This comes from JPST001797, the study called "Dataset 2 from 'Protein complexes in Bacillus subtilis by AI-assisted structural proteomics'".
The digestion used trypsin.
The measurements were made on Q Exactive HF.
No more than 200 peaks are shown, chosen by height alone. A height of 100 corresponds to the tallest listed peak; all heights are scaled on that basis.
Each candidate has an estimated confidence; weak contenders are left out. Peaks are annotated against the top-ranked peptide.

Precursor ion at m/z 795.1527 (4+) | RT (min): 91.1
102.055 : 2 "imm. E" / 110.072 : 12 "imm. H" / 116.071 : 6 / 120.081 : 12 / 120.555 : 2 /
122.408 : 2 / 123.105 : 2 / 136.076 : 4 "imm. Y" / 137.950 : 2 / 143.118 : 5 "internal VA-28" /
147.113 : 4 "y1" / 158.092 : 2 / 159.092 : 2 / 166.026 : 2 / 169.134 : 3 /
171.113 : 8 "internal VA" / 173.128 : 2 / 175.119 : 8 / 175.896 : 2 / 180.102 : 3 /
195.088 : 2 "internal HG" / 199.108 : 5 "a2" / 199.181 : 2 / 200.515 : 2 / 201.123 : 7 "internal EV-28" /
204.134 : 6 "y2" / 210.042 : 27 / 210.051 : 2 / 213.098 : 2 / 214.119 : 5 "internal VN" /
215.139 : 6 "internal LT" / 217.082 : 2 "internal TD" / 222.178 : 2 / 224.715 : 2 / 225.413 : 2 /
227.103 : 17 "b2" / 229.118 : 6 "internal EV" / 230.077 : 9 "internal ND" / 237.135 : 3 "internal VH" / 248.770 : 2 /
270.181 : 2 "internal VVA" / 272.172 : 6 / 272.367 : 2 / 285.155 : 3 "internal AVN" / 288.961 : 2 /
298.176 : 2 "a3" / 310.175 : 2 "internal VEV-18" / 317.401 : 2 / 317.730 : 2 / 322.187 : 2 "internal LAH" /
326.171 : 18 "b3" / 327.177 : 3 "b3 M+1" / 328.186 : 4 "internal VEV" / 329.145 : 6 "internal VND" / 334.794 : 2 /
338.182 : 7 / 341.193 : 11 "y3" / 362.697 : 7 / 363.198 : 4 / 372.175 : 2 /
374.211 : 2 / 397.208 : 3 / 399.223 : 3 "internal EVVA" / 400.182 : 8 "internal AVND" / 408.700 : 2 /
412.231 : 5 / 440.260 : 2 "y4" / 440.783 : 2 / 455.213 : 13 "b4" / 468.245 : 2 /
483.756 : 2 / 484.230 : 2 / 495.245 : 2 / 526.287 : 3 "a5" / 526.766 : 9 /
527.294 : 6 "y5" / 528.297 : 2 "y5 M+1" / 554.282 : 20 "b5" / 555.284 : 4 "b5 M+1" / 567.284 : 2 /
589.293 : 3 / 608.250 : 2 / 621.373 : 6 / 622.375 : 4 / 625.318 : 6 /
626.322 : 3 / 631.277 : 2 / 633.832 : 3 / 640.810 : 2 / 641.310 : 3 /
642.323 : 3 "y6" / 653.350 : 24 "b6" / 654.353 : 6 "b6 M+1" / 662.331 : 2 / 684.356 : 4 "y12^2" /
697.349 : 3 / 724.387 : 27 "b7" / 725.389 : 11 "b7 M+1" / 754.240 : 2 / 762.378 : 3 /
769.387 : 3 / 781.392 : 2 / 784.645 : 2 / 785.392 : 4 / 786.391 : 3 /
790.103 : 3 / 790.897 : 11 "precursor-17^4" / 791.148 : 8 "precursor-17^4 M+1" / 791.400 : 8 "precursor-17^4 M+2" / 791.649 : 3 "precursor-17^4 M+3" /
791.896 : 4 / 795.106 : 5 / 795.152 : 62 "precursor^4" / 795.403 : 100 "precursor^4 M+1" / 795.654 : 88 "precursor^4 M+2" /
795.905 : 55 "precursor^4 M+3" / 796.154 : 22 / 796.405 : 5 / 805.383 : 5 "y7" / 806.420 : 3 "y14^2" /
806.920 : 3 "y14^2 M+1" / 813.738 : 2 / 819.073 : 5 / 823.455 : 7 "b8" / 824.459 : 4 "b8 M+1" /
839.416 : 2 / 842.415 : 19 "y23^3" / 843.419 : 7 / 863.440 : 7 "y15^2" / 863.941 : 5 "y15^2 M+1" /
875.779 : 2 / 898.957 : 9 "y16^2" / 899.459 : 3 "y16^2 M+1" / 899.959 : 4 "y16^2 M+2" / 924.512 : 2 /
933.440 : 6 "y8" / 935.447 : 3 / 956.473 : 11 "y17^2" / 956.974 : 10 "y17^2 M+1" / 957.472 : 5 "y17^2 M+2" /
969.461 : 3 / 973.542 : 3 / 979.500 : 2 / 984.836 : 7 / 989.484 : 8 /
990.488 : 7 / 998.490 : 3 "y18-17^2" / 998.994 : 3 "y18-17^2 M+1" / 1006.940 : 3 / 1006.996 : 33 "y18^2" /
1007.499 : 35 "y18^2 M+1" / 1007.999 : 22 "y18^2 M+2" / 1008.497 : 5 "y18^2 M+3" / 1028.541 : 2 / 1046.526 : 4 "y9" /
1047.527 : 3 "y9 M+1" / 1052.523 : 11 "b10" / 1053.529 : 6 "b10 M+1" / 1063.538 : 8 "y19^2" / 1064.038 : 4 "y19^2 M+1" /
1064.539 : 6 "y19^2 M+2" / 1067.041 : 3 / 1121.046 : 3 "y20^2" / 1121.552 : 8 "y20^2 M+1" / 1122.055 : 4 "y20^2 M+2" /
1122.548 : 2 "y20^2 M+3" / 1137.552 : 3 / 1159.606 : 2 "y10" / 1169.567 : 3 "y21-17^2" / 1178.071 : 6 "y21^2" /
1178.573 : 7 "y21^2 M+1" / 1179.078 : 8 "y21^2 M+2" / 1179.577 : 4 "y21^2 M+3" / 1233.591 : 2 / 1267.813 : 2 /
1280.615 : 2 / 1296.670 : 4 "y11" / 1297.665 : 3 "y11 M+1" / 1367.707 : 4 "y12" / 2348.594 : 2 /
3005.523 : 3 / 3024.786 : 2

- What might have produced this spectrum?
  1. PEVEVVAVNDLTDANMLAHLLQYDSVHGK (99%)

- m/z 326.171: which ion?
  Peak m/z 326.171 -> b3: the first 3 residues (PEV), charge 1+.

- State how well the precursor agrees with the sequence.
  The mass error is +0.2 ppm, as the calculated m/z is 795.1526.

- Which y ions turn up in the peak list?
  y1, y2, y3, y4, y5, y6, y7, y8, y9, y10, y11, y12, y14, y15, y16, y17, y18, y19, y20, y21 and y23.